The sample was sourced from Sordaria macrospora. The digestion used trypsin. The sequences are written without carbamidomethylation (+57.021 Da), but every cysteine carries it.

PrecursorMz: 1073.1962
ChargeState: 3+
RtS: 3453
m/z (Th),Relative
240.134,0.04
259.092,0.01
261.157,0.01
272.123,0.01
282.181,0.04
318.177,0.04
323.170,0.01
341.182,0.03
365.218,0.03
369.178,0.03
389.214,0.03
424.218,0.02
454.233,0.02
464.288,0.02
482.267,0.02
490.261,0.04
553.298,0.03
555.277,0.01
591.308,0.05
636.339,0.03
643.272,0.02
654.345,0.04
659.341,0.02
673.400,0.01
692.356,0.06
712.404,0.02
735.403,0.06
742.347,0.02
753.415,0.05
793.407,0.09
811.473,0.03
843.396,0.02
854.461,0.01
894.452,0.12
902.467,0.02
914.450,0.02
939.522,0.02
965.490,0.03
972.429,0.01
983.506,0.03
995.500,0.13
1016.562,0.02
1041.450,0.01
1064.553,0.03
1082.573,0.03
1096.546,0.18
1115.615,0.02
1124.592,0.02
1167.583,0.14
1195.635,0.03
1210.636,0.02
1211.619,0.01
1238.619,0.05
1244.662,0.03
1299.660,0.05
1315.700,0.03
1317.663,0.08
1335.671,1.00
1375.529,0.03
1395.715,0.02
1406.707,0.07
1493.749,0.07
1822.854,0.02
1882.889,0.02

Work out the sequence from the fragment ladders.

Neutral precursor mass: 3216.567 Da, from m/z 1073.1962 at charge 3+.

Start at 19.018 (water plus a proton) and follow the y series from the C-terminus:
y 261.157: +242.139 = a gap (could be E + L/I, or K + N, in either order)
y 318.177: +57.020 = G
y 389.214: +71.037 = A
y 490.261: +101.047 = T
y 591.308: +101.047 = T
y 692.356: +101.048 = T
y 793.407: +101.051 = T
y 894.452: +101.045 = T
y 995.500: +101.048 = T
y 1096.546: +101.046 = T
y 1167.583: +71.037 = A
y 1238.619: +71.036 = A
y 1335.671: +97.052 = P
y 1406.707: +71.036 = A
y 1493.749: +87.042 = S
y 1822.854: +329.105 = a stretch that the mass alone does not identify
Interval from the last y ion to the full peptide (MH+): 1394.72 = a stretch that the mass alone does not identify

b series, reading in from the N-terminus, initial value a proton (1.007):
b 272.123: +271.116 = a gap (could be D + R, in either order)
b 369.178: +97.055 = P
b 482.267: +113.089 = L/I
b 553.298: +71.031 = A
b 654.345: +101.047 = T
b 753.415: +99.070 = V
b 854.461: +101.046 = T
b 983.506: +129.045 = E
b 1082.573: +99.067 = V
b 1210.636: +128.063 = Q
b 1395.715: +185.079 = a gap (could be A + N, or G + Q, in either order)
b 1882.889: +487.174 = a stretch that the mass alone does not identify

Result: [gap 271.116]PLATVTEVQ[gap 185.079][gap 329.105]SAPAATTTTTTTAG[gap 242.139], incomplete where a mass is shown. L = Leu or Ile.

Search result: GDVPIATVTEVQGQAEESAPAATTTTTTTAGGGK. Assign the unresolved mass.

GDV weighs 271.117, for the gap of 271.116.
GQ weighs 185.080, for the gap of 185.079.
AEE weighs 329.122, for the gap of 329.105.
GGK weighs 242.138, for the gap of 242.139.
Calculated mass 3216.563 Da; observed 3216.567 Da.

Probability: 99%
Identified fragments: 240.134 is internal APA | 259.092 is internal EE | 261.157 is y3 | 272.123 is b3 | 282.181 is internal PIA | 318.177 is y4 | 341.182 is a4 | 369.178 is b4 | 389.214 is y5 | 482.267 is b5 | 490.261 is y6 | 553.298 is b6 | 591.308 is y7 | 636.339 is b7-H2O | 654.345 is b7 | 659.341 is y15-H2O²⁺ | 692.356 is y8 | 735.403 is b8-H2O | 753.415 is b8 | 793.407 is y9 | 854.461 is b9 | 894.452 is y10 | 965.490 is b10-H2O | 983.506 is b10 | 995.500 is y11 | 1064.553 is b11-H2O | 1082.573 is b11 | 1096.546 is y12 | 1167.583 is y13 | 1210.636 is b12 | 1238.619 is y14 | 1317.663 is y15-H2O | 1335.671 is y15 | 1395.715 is b14 | 1406.707 is y16 | 1493.749 is y17 | 1822.854 is y20 | 1882.889 is b19